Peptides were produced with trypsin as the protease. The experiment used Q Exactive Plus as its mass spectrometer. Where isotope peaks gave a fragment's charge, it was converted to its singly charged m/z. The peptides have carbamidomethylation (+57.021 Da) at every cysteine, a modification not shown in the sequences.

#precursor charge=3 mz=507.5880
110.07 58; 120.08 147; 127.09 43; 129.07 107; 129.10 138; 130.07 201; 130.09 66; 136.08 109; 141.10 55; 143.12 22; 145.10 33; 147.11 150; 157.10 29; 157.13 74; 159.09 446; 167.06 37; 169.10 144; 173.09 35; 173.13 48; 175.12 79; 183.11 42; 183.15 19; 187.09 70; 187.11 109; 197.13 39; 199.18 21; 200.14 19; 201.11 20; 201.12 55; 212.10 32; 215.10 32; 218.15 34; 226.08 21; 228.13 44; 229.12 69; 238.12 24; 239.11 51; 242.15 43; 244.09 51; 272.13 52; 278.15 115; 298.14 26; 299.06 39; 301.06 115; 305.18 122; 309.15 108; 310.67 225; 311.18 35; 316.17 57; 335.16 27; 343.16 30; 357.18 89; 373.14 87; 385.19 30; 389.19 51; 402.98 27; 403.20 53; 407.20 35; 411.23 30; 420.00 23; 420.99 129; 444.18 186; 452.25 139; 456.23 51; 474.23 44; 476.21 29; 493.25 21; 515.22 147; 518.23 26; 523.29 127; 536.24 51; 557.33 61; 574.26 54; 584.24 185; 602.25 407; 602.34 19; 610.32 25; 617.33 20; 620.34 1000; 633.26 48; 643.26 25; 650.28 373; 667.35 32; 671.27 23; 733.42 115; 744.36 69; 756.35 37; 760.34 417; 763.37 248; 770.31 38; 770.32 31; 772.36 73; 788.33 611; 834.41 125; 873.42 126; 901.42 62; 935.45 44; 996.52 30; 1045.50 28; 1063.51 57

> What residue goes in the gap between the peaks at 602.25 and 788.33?
The gap comes to 186.08. The residue that fits is tryptophan (W), residue mass 186.08.

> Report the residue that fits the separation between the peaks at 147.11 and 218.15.
The match is alanine (A): gap 71.04, residue mass 71.04.

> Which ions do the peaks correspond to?
147.11 is y1 +K | 218.15 is y2 +A | 305.18 is y3 +S | 452.25 is y4 +F | 523.29 is y5 +A | 620.34 is y6 +P | 310.67 is y6^2 | 733.42 is y7 +L | 444.18 is b4 | 515.22 is b5 +A | 602.25 is b6 +S | 788.33 is b7 +W | 901.42 is b8 +L | 129.10 is y1-18 | 130.09 is y1-17 | 200.14 is y2-18 | 201.12 is y2-17 | 602.34 is y6-18 | 584.24 is b6-18 | 770.32 is b7-18 | 574.26 is a6 | 760.34 is a7 | 873.42 is a8 | 141.10 is int(PA-28) | 169.10 is int(PA) | 316.17 is int(PAF) | 403.20 is int(PAFS) | 120.08 is imm. F | 159.09 is imm. W

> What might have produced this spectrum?
RGDDASWLPAFSAK (high)

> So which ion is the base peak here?
m/z 620.34 = y6; the last 6 residues (PAFSAK), charge 1+.

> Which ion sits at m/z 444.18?
Peak m/z 444.18 -> b4: the first 4 residues (RGDD), charge 1+.

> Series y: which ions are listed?
y1, y2, y3, y4, y5, y6 and y7.

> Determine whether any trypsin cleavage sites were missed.
1: after R1.